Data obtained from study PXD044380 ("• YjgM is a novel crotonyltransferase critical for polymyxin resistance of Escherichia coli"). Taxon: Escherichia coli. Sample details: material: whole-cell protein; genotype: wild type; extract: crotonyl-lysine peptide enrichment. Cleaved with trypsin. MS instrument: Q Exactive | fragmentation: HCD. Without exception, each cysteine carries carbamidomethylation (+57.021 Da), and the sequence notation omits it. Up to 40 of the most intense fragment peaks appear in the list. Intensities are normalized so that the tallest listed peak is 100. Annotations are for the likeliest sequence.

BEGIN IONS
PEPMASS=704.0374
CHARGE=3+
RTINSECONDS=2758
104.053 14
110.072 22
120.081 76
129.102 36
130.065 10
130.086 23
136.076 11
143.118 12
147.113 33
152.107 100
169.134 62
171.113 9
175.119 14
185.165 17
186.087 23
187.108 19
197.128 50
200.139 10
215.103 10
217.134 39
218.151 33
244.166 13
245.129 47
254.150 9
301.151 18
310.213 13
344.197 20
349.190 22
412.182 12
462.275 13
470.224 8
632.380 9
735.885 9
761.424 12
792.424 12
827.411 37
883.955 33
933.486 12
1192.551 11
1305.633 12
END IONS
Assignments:
147.11  y_1 +K
218.15  y_2 +A
349.19  y_3 +M
462.28  y_4 +L
632.38  y_6 +GI
761.42  y_7 +E
827.41  y_14^2+
883.96  y_15^2+ +I
933.49  y_16^2+ +V
245.13  b_2 +FP
344.20  b_3 +V
129.10  y_1-H2O
130.09  y_1-NH3
200.14  y_2-H2O
217.13  a_2
143.12  internal GI-CO
169.13  internal PV-CO
171.11  internal GI
197.13  internal PV
310.21  internal PVI
104.05  imm. M
110.07  imm. H
120.08  imm. F
Possible sequences:
1. FPVISEDK(cr)DHIEGILMAK | 0.99
Modifications: crotonylation on K8 | Formula: C96H152N22O29S | Calculated mass: 2109.0816 Da | Share of listed intensity explained: 68% | Protein's organism: Escherichia coli | Precursor neutral mass: 2109.090 Da | Order not shown by the fragments: F1-P2, S5-I11, G13-I14